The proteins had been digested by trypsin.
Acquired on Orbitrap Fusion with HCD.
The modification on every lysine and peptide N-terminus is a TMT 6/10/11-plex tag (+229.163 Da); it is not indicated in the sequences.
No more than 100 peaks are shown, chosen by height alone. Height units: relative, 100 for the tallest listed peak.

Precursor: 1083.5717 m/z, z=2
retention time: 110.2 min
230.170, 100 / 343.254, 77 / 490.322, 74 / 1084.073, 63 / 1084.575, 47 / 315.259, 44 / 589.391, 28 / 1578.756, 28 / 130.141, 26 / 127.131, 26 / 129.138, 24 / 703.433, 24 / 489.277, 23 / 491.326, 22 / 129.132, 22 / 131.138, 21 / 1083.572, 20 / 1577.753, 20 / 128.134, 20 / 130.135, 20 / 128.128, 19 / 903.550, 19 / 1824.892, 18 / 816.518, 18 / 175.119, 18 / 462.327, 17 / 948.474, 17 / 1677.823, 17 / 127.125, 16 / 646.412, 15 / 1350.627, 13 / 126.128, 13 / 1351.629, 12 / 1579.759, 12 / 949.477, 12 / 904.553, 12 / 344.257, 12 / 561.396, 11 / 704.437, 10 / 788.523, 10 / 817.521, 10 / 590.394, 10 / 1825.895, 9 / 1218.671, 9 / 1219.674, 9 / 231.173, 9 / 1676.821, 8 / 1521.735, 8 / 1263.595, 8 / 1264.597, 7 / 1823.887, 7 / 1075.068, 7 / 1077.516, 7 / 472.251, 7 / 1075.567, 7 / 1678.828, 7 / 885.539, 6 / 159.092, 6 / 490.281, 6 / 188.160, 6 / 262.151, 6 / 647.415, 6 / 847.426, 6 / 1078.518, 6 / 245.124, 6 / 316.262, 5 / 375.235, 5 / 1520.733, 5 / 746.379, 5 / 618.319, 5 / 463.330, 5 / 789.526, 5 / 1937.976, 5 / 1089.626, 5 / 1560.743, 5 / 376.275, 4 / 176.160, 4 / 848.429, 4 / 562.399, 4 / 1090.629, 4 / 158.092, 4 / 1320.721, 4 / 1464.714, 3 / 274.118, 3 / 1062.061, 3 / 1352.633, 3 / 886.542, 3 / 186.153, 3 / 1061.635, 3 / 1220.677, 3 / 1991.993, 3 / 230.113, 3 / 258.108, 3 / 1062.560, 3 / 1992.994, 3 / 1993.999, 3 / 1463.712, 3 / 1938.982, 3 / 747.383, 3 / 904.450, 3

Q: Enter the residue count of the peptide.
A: 17 residues in total.

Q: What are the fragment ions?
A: 126.128 reporter | 127.125 reporter | 127.131 reporter | 128.128 reporter | 128.134 reporter | 129.132 reporter | 129.138 reporter | 130.135 reporter | 130.141 reporter | 131.138 reporter | 158.092 y1-17 | 159.092 imm(W) | 175.119 y1 | 230.113 int TQ | 230.170 cleaved tag | 231.173 cleaved tag 13C | 245.124 y2-17 | 258.108 int QE | 262.151 y2 | 274.118 int SW | 315.259 a1 | 316.262 a1 13C | 343.254 b1 | 344.257 b1 13C | 375.235 y3 | 462.327 a2 | 463.330 a2 13C | 472.251 y4-17 | 489.277 y4 | 490.281 y4 13C | 490.322 b2 | 491.326 b2 13C | 561.396 a3 | 562.399 a3 13C | 589.391 b3 | 590.394 b3 13C | 618.319 y5 | 646.412 b4 | 647.415 b4 13C | 703.433 b5 | 704.437 b5 13C | 746.379 y6 | 747.383 y6 13C | 788.523 a6 | 789.526 a6 13C | 816.518 b6 | 817.521 b6 13C | 847.426 y7 | 848.429 y7 13C | 885.539 b7-18 | 886.542 b7-18 13C | 903.550 b7 | 904.553 b7 13C | 948.474 y8 | 949.477 y8 13C | 1061.635 a8 | 1075.068 p-17^2 | 1075.567 p-17^2 13C | 1077.516 y9 | 1078.518 y9 13C | 1083.572 p^2 | 1089.626 b8 | 1090.629 b8 13C | 1218.671 b9 | 1219.674 b9 13C | 1220.677 b9 13C2 | 1263.595 y10 | 1264.597 y10 13C | 1350.627 y11 | 1351.629 y11 13C | 1352.633 y11 13C2 | 1463.712 y12 | 1464.714 y12 13C | 1520.733 y13 | 1521.735 y13 13C | 1577.753 y14 | 1578.756 y14 13C | 1579.759 y14 13C2 | 1676.821 y15 | 1823.887 y16

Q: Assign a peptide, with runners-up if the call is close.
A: LFVGGLSWETTQENLSR 0.99

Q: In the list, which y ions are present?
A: y1, y2, y3, y4, y5, y6, y7, y8, y9, y10, y11, y12, y13, y14, y15 and y16.

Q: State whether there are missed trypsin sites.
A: Zero missed sites.

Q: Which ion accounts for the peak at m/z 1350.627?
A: For m/z 1350.627, the assignment is y11: the last 11 residues (SWETTQENLSR), charge 1+.

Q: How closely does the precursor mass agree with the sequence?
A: We calculate m/z 1083.5733, so the error is -1.4 ppm.